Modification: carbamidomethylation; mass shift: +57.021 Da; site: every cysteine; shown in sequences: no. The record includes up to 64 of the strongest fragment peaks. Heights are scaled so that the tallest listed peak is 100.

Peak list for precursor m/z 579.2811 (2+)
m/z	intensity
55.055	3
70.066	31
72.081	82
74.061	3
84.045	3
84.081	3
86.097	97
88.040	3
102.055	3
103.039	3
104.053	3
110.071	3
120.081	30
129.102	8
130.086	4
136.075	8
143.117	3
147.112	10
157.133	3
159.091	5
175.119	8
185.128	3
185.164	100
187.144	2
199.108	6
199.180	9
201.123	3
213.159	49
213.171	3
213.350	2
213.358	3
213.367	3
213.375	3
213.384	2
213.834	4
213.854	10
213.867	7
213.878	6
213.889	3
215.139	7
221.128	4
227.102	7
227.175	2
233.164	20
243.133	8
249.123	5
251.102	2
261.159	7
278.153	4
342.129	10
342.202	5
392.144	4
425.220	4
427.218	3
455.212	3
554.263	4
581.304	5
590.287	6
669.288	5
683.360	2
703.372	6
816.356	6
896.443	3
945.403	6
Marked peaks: 72.081 is immonium V | 84.045 is immonium E-18 | 84.081 is immonium K-17 | 86.097 is immonium L/I | 88.040 is immonium D | 102.055 is immonium E | 104.053 is immonium M | 120.081 is immonium F | 129.102 is y_1-18 | 130.086 is y_1-17 | 147.112 is y_1 | 185.164 is a_2 | 213.159 is b_2 | 215.139 is int. LE-28 | 243.133 is int. LE | 278.153 is y_2 | 342.202 is b_3 | 392.144 is int. EFD | 425.220 is y_3 | 554.263 is y_4 | 669.288 is y_5 | 816.356 is y_6 | 945.403 is y_7
Candidates, best first:
- VLEFDEFMK, 0.99
Molecular formula: C54H80N10O16S
Theoretical neutral mass: 1156.5474 Da
Backbone bonds with an ion: 7 of 8

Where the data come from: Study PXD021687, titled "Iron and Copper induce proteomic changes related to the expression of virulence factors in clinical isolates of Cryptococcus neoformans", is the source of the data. Derived from Cryptococcus neoformans VNI. Conditions of this sample: strain: clinical isolate 2807 (VNI); material: cytoplasmic protein extract of yeast cells; medium: minimal medium. Proteolysis: trypsin. MS/MS acquired on Q Exactive HF.